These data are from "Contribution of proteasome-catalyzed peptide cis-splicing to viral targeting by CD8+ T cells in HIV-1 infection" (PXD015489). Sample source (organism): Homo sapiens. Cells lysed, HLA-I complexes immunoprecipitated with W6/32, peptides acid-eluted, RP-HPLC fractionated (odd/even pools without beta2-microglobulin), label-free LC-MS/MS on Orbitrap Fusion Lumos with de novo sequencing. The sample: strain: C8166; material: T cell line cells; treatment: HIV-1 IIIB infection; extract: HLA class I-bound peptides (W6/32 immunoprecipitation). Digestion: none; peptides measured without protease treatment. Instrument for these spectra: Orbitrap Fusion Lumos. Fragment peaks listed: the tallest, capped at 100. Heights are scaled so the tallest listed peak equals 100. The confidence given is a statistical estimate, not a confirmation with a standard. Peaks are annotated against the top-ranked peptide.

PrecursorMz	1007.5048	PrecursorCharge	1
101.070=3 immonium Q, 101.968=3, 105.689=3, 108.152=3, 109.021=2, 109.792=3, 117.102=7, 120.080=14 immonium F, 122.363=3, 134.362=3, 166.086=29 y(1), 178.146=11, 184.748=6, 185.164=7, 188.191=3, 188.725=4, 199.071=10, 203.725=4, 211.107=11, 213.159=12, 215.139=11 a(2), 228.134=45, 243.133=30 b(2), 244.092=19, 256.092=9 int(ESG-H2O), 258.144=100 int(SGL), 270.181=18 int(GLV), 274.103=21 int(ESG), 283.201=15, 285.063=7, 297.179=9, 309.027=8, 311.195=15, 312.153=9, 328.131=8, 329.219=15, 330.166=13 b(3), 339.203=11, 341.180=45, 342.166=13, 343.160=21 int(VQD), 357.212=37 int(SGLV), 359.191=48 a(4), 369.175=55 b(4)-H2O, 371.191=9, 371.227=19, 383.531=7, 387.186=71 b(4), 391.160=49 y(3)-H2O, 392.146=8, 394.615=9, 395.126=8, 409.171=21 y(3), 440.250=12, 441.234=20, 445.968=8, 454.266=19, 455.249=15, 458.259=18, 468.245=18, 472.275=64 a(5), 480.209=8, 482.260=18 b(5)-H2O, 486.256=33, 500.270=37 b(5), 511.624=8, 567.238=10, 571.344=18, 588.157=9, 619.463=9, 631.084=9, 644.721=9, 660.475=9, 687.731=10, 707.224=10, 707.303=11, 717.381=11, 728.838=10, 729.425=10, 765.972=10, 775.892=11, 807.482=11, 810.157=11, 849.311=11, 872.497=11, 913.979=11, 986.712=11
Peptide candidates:
  IESGLVQDF	firm
Modifications: none
Mass error: +0.4 ppm
Explained intensity: 47%
Bond coverage: 6 of 8
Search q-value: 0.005
From protein: Alpha-globin transcription factor CP2 (TFCP2, Q12800)
Residues: 14-22